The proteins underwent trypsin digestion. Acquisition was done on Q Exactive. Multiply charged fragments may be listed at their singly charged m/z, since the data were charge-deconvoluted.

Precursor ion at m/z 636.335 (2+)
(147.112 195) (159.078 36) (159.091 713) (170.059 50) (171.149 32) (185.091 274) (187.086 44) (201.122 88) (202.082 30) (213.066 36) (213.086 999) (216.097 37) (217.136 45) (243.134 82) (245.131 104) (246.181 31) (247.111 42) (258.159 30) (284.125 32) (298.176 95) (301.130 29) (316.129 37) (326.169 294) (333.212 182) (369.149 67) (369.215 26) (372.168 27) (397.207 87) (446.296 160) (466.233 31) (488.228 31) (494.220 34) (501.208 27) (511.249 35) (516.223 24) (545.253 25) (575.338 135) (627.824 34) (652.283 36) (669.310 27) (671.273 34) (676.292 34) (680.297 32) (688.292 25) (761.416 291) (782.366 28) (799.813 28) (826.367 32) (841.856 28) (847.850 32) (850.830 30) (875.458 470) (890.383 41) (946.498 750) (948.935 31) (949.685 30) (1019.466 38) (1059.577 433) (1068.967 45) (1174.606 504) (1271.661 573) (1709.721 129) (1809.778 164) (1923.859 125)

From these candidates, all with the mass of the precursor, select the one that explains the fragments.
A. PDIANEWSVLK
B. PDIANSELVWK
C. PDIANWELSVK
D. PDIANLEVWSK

C, which is PDIANWELSVK.

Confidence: secure
Fragment ions:
147.112,y1
159.091,W immonium
185.091,a2
201.122,int. LS
213.086,b2
243.134,int. EL
246.181,y2
298.176,a3
301.130,int. NW
316.129,int. WE
326.169,b3
333.212,y3
372.168,int. ANW
397.207,b4
446.296,y4
494.220,b5-NH3
501.208,int. ANWE
511.249,b5
575.338,y5
627.824,p-NH3 2+
680.297,b6-NH3
761.416,y6
826.367,b7
875.458,y7
946.498,y8
1059.577,y9
1174.606,y10
1271.661,p